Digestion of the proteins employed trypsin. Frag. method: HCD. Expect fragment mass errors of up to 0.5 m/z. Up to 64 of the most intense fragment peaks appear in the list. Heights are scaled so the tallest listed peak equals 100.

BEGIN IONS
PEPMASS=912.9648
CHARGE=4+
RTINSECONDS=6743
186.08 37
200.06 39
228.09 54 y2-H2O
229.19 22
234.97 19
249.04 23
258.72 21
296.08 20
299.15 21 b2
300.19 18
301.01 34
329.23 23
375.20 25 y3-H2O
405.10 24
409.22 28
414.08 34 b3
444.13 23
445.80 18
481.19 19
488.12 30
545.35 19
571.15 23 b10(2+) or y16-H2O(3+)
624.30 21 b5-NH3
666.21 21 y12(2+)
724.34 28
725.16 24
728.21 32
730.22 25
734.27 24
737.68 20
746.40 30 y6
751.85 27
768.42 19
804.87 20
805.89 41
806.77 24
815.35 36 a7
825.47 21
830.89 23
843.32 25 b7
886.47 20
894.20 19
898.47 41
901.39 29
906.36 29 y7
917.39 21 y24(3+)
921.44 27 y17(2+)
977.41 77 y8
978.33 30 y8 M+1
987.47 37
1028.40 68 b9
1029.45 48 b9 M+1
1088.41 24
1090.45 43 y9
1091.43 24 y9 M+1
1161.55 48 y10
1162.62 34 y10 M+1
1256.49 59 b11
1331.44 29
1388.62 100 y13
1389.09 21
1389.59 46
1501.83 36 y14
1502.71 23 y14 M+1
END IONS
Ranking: {"K(+57.02)LDLNSDGQLDFQEFLNLIGGLAIAC(+57.02)HESFVK": "uncertain, 60%", "(+57.02)-KLDLNSDGQLDFQEFLNLIGGLAIAC(+57.02)HESFVK": "outside chance, 25%", "something unlisted": "outside chance, 15%"}
Neutral mass: 3647.830 Da